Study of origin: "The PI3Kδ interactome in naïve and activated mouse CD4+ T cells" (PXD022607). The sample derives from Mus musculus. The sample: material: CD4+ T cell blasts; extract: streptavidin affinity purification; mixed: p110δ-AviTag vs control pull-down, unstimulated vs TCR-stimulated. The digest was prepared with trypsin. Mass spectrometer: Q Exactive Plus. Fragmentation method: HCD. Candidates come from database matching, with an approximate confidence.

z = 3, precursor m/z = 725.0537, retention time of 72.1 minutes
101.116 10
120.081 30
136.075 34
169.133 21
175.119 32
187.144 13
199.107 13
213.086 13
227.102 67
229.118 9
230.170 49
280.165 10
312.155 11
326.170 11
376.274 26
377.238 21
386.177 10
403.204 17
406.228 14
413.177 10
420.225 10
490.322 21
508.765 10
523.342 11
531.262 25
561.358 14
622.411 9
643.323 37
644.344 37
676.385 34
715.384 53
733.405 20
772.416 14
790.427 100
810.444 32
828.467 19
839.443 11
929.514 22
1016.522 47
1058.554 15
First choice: (+229.16)-FIADGGPEVETIALQNNR - 99%
Mods: a TMT 6/10/11-plex tag on the N-terminus | Formula: C92[13C]4H154N25[15N]O31 | Monoisotopic mass: 2172.1378 Da | Error: +0.7 ppm | Cleavages seen: 15 of 17 | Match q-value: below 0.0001 | Organism: Mus musculus | Observed mass: 2172.139 Da
Assigned peaks: 120.08 is F immonium, 175.12 is y1+, 199.11 is int PE-CO, 227.10 is int PE, 229.12 is int EV, 230.17 is whole tag, 326.17 is int PEV, 377.24 is b1+, 386.18 is y3-NH3+, 403.20 is y3+, 406.23 is y7-NH3++, 490.32 is b2+, 531.26 is y4+, 561.36 is b3+, 644.34 is y5+, 676.39 is b4+, 715.38 is y6+, 733.41 is b5+, 772.42 is b6-H2O+, 790.43 is b6+, 828.47 is y7+, 929.51 is y8+, 1016.52 is b8+, 1058.55 is y9+